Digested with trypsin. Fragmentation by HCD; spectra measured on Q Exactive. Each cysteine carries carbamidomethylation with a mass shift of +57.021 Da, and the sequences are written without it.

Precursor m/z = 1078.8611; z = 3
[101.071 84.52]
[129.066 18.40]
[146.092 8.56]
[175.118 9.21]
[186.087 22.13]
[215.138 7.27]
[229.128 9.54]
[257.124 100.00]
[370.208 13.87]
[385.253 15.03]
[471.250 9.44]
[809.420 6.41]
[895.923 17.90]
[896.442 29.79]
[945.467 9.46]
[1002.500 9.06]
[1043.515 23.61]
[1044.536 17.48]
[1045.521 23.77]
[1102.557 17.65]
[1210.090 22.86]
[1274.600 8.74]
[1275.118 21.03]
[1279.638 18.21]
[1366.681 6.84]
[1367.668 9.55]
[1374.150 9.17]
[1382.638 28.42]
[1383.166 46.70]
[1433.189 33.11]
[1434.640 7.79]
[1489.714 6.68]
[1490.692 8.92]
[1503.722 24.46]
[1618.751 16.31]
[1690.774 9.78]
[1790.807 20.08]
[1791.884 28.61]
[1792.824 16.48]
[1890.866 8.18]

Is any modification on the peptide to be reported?
No reportable modification.

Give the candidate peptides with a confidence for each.
AGQLTSEEDTLSLVTADHSHVFSFGGYPLR (firm)

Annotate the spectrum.
175.118 -> y1 | 385.253 -> y3 | 809.420 -> y7 | 896.442 -> y8 | 1043.515 -> y9 | 1279.638 -> y11 | 1366.681 -> y12 | 1503.722 -> y13 | 1618.751 -> y14 | 1790.807 -> y16 | 895.923 -> y16++ | 945.467 -> y17++ | 1045.521 -> y19++ | 1210.090 -> y22++ | 1274.600 -> y23++ | 1382.638 -> y25++ | 1433.189 -> y26++ | 1489.714 -> y27++ | 129.066 -> b2 | 257.124 -> b3 | 370.208 -> b4 | 471.250 -> b5 | 1374.150 -> y25-NH3++ | 101.071 -> a2 | 229.128 -> a3 | 186.087 -> GQ internal | 215.138 -> LT internal

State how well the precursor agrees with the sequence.
Using the theoretical m/z of 1078.8616, one obtains an error of -0.4 ppm.

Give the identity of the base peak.
What appears at m/z 257.124 is b3, namely the first 3 residues (AGQ), charge 1+.